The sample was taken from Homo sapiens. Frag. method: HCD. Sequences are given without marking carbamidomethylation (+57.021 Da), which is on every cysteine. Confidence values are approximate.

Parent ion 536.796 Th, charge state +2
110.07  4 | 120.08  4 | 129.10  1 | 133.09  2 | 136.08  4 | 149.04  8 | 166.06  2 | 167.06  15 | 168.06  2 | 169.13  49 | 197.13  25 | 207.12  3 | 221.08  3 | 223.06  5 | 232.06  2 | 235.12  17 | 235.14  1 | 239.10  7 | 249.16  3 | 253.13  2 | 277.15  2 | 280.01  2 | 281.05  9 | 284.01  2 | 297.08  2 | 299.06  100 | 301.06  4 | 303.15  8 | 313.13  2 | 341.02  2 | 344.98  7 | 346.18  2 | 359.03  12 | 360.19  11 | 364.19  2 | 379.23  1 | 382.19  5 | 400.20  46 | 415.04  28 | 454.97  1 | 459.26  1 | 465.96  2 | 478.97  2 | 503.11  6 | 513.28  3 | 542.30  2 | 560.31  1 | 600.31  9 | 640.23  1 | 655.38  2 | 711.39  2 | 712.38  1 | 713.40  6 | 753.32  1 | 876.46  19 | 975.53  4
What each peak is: 303.15 = y2 +HF; 400.20 = y3 +P; 513.28 = y4 +L; 600.31 = y5 +S; 713.40 = y6 +I; 876.46 = y7 +Y; 975.53 = y8 +V; 197.13 = b2 +PV; 360.19 = b3 +Y; 560.31 = b5 +IS; 382.19 = y3-H2O; 542.30 = b5-H2O; 655.38 = b6-H2O; 169.13 = a2; 207.12 = int. PH-CO; 235.12 = int. PH; 249.16 = int. YI-CO; 277.15 = int. YI; 346.18 = int. YIS-H2O; 364.19 = int. YIS; 110.07 = Imm-H; 120.08 = Imm-F; 136.08 = Imm-Y
Proposed sequence: PVYISLPHF [high, 99%]
Modified residues: none; Share of listed intensity explained: 49%; Protein match: Platelet glycoprotein 4 (CD36, P16671); Location: 338-346; Organism: Homo sapiens; Measured neutral mass: 1071.577 Da; Stretches of unproven order: H8-F9